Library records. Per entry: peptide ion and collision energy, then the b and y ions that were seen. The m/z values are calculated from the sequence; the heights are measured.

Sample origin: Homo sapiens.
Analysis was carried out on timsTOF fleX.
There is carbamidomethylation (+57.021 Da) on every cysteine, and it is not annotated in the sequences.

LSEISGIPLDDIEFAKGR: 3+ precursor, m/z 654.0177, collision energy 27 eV
687.37(999) "y12++"
707.38(934) "y6"
797.44(500) "b8"
820.47(536) "y7"
923.98(648) "y17++"
935.49(435) "y8"
1025.55(305) "b10"
1140.58(509) "b11"
1253.66(407) "b12"

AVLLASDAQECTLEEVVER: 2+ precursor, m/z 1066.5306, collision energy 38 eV
403.23(907) "y3"
468.32(449) "b5"
502.30(591) "y4"
555.35(999) "b6"
631.34(438) "y5"
670.38(550) "b7"
741.41(775) "b8"
760.38(296) "y6"
869.47(367) "b9"
873.47(550) "y7"
974.52(102) "y8"
998.52(560) "b10"
1134.55(255) "y9"
1158.55(112) "b11"
1391.65(92) "y11"
1664.74(296) "y14"

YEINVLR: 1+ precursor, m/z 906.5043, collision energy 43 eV
293.11(999) "b2"
387.27(839) "y3"
520.24(879) "b4"
614.40(879) "y5"
619.31(559) "b5"
732.39(599) "b6"

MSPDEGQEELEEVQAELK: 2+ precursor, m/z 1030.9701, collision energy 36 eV
560.20(616) "b5"
588.34(583) "y5"
687.40(92) "y6"
816.45(333) "y7"
945.49(350) "y8"
1003.37(483) "b9"
1116.45(999) "b10"
1187.62(325) "y10"